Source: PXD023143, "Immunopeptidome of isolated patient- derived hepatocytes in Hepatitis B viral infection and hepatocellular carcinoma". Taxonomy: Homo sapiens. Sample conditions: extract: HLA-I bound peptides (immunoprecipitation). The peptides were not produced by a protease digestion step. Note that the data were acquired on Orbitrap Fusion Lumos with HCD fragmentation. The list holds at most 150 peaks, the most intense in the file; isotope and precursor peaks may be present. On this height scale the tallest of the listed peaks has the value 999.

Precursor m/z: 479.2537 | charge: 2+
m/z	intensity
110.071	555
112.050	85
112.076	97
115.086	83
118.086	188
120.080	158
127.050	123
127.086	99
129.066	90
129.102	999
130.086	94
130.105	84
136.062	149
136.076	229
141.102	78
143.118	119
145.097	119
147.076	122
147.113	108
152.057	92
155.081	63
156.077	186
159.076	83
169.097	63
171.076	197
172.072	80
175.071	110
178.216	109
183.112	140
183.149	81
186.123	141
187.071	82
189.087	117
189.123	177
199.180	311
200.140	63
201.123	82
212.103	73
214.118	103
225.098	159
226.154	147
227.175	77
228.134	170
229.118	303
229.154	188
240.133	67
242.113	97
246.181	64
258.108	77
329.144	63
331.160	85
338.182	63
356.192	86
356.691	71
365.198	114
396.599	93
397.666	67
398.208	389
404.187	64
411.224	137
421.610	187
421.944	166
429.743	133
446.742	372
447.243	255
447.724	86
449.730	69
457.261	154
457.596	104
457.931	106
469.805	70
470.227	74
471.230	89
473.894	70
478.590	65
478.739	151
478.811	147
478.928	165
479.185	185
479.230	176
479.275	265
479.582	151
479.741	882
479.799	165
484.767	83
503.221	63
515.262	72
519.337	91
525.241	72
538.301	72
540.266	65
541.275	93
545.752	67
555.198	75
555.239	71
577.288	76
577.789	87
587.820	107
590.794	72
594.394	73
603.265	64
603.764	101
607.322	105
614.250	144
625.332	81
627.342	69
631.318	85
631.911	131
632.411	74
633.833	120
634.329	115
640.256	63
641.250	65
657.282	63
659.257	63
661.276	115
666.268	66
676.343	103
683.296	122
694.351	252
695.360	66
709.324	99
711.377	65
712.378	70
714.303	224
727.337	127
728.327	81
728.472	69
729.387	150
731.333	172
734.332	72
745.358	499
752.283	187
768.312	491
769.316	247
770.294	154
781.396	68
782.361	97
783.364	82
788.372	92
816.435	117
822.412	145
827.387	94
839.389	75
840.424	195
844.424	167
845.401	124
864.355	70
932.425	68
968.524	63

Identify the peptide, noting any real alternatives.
{"ILSHSSSQV": "confident"}

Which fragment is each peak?
110.071: imm H, 118.086: y1, 199.180: a2, 227.175: b2, 228.134: y2-18, 229.118: y2-17, 538.301: b5, 607.322: b6-18, 625.332: b6, 694.351: b7-18, 695.360: b7-18 isotope, 714.303: y7-17, 731.333: y7, 822.412: b8-18, 827.387: y8-17, 840.424: b8, 844.424: y8